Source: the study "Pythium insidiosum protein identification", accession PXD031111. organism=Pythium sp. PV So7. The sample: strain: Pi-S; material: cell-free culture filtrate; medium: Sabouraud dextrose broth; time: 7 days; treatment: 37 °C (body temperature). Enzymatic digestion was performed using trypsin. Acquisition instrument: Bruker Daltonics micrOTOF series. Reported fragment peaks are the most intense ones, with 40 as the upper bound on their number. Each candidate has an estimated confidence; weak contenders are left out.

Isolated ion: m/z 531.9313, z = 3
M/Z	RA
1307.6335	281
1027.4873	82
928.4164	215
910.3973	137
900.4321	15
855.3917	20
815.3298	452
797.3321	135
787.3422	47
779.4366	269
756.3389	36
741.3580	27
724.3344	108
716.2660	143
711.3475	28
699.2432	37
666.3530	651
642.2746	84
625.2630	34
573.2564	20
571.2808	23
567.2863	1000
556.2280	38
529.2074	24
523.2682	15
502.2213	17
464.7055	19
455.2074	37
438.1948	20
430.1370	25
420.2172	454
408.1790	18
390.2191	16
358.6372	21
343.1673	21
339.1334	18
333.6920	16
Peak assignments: {"420.22": "y4+", "567.29": "y5+ +F", "666.35": "y6+ +V", "779.44": "y7+ +L", "390.22": "y7++", "1307.63": "y12+", "711.35": "y13++ +N", "556.23": "b6+", "716.27": "b7+ +C(cam)", "815.33": "b8+ +V", "928.42": "b9+ +L", "1027.49": "b10+ +V", "699.24": "b7-NH3+", "797.33": "b8-H2O+", "910.40": "b9-H2O+", "430.14": "PGDC(cam) internal", "529.21": "PGDC(cam)V internal"}
Possible sequences: {"ATNPGDC(cam)VLVFGSTR": "fair", "ATNPGDC(cam)VLVFGDTK": "speculative"}
Observed mass: 1592.772 Da